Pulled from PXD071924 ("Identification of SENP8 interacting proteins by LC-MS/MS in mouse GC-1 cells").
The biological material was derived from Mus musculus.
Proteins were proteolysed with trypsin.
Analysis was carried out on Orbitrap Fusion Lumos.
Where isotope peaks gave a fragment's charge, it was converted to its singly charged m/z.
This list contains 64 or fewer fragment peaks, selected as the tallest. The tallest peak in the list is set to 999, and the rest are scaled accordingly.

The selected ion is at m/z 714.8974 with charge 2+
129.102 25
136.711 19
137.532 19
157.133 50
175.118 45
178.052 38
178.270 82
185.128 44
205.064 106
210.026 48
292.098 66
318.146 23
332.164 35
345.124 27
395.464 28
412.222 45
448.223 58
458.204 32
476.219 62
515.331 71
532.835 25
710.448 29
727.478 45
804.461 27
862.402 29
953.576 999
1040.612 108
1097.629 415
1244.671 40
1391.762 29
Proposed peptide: ALM[+15.9949]GSPQ[+0.9840]LVAAVVR - 0.98
Molecular formula: C62H109N17O19S; Precursor error: -0.3 ppm; Explained intensity: 85%; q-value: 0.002; Source protein: Junction plakoglobin (Jup, Q02257); Position in protein: 178-191
Fragment annotation: {"a2": 157.133, "y1": 175.118, "b2": 185.128, "M[+15.9949]G internal": 205.064, "M[+15.9949]GS internal": 292.098, "LM[+15.9949]G internal": 318.146, "b3": 332.164, "b5-CH4SO": 412.222, "a5": 448.223, "b5-H2O": 458.204, "b5": 476.219, "y5": 515.331, "y7-NH3": 710.448, "y7": 727.478, "y9": 953.576, "y10": 1040.612, "y11": 1097.629, "y12": 1244.671}